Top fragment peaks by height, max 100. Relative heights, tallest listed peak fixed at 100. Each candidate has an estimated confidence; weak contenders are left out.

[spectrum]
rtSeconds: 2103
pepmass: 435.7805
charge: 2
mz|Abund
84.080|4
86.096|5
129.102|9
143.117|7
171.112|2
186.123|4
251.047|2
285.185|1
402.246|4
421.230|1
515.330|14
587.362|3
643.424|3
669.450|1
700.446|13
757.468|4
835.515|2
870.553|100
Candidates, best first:
1. IGGKINRI | fairly high
Modified residues: none
Molecular formula: C38H71N13O10
Matched intensity: 87%
Measured neutral mass: 869.546 Da
Order not shown by the fragments: N6-I8
Ion assignments:
y3 402.25
y4 515.33
y5 643.42
y6 700.45
y7 757.47
b2 171.11
a2 143.12
prec 870.55
immonium K-NH3 84.08
immonium L/I 86.10

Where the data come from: Sample origin: Homo sapiens. Recorded for this sample: run type: fraction series; strain: SK-N-MC expressing HLA-A*02:01; material: cells; health: Ewing sarcoma; treatment: untreated; extract: HLA class I peptides (bb7.2 immunoprecipitation); fraction: 6. Which protease was used? None; the peptides were measured undigested. Recorded on Orbitrap Fusion.